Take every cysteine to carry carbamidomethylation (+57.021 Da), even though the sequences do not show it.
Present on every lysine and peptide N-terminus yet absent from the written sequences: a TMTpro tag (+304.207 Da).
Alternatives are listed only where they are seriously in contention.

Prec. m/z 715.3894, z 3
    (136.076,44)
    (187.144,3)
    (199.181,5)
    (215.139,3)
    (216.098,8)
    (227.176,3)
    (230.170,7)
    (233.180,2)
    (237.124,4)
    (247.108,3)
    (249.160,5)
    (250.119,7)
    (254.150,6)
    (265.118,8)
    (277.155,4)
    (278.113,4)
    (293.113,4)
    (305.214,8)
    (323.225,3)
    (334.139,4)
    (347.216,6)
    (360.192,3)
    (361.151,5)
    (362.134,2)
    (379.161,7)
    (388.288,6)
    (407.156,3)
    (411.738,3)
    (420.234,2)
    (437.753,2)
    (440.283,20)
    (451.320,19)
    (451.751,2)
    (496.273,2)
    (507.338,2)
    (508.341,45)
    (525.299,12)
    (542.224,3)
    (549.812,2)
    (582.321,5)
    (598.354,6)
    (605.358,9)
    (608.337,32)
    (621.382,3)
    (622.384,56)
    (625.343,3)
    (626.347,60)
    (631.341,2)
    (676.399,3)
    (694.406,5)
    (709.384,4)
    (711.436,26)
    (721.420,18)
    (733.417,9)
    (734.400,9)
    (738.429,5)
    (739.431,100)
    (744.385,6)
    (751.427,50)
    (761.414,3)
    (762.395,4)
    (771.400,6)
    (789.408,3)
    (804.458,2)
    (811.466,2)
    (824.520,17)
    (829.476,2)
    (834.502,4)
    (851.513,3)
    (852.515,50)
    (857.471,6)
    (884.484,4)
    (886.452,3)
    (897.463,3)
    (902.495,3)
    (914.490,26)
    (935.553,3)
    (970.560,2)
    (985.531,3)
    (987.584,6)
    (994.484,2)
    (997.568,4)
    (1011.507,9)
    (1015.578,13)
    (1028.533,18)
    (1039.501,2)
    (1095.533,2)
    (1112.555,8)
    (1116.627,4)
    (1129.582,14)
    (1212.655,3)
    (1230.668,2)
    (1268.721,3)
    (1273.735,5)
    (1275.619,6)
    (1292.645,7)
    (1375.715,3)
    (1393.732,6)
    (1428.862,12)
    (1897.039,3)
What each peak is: 739.43 (b4), 626.35 (b3), 622.38 (y3), 751.43 (y4), 852.52 (b5), 508.34 (y2), 136.08 (immonium Y), 608.34 (b3-H2O), 914.49 (y5), 711.44 (a4), 440.28 (a1), 451.32 (y1), 721.42 (b4-H2O), 1028.53 (y6), 824.52 (a5), 1129.58 (y7), 1015.58 (b6), 525.30 (b2), 733.42 (y4-H2O), 734.40 (y4-NH3), 1011.51 (y6-NH3), 605.36 (y3-NH3), 216.10 (TN internal), 265.12 (YT internal), 1112.56 (y7-NH3), 305.21 (whole tag), 379.16 (YTN internal), 1292.65 (y8), 250.12 (NY-CO internal), 1275.62 (y8-NH3), 987.58 (a6), 1393.73 (b9), 598.35 (a3), 249.16 (IY-CO internal), 361.15 (YTN-H2O internal), 199.18 (LI-CO internal), 1116.63 (b7), 834.50 (b5-H2O), 997.57 (b6-H2O), 709.38 (prec-H2O 3+), 278.11 (NY internal), 237.12 (YT-CO internal), 293.11 (YE internal), 277.16 (IY internal), 187.14 (TL-CO internal), 897.46 (y5-NH3), 407.16 (NYE internal), 1212.66 (b8-H2O), 1375.72 (b9-H2O), 247.11 (YT-H2O internal), 542.22 (YTNY internal), 227.18 (LI internal), 215.14 (TL internal), 1230.67 (b8)
Proposed peptides:
  YGTLIYTNYENGK 99%
Mods: only the fixed ones; Intensity explained: 83%; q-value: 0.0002; Protein: Glutathione S-transferase P (Gstp1, P04906); Residues whose order the peaks leave open: Y1-G2

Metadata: The specimen is from Rattus norvegicus. Experimental condition: material: hippocampus; time: young adult (8 weeks old at start); tmt mix: ethanol gavage and water gavage rats; fraction: 12. enzyme=trypsin. Which instrument? Q Exactive HF.